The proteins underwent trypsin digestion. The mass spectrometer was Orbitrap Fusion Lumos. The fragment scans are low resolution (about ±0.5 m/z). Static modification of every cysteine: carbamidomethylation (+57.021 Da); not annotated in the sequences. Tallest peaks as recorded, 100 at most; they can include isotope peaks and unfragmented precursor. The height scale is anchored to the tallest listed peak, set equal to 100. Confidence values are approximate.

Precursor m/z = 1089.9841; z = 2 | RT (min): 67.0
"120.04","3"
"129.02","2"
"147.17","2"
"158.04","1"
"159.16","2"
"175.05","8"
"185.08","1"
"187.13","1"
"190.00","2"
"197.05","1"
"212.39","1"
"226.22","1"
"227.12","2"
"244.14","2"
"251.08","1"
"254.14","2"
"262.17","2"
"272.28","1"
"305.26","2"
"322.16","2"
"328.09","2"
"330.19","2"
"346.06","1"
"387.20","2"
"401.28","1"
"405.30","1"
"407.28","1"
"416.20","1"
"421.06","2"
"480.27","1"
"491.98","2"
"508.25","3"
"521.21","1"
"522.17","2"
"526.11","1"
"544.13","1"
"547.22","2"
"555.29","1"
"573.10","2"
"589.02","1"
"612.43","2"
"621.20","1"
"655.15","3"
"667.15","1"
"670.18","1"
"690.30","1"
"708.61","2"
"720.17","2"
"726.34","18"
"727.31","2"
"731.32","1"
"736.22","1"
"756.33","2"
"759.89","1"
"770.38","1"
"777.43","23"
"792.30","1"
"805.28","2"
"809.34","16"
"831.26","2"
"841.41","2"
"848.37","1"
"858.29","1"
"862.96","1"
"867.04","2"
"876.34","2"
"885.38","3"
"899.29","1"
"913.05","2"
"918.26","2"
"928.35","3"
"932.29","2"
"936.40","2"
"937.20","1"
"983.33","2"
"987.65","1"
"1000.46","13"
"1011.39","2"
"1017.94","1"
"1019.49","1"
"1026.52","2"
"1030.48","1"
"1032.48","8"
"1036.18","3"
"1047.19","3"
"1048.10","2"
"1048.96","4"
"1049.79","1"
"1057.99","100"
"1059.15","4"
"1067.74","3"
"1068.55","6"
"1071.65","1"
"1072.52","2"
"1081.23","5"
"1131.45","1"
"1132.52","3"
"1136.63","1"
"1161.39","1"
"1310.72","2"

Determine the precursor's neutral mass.
2177.954 Da, which is the difference m/z − 1.00728 multiplied by 2.

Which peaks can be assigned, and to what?
175.05 [y1 +R]; 322.16 [y2 +F]; 421.06 [y3 +V]; 508.25 [y4 +S]; 655.15 [y5 +F]; 726.34 [y6 +A]; 841.41 [y7 +D]; 928.35 [y8 +S]; 1132.52 [y10 +GM[+15.9949]]; 809.34 [y14(2+)]; 867.04 [y15(2+) +D]; 1032.48 [y18(2+) +TET]; 777.43 [a7]; 120.04 [immonium F]; 727.31 [y6 iso1]

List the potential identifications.
DTETDSRLEGM[+15.9949]SDAFSVFR, probability 0.99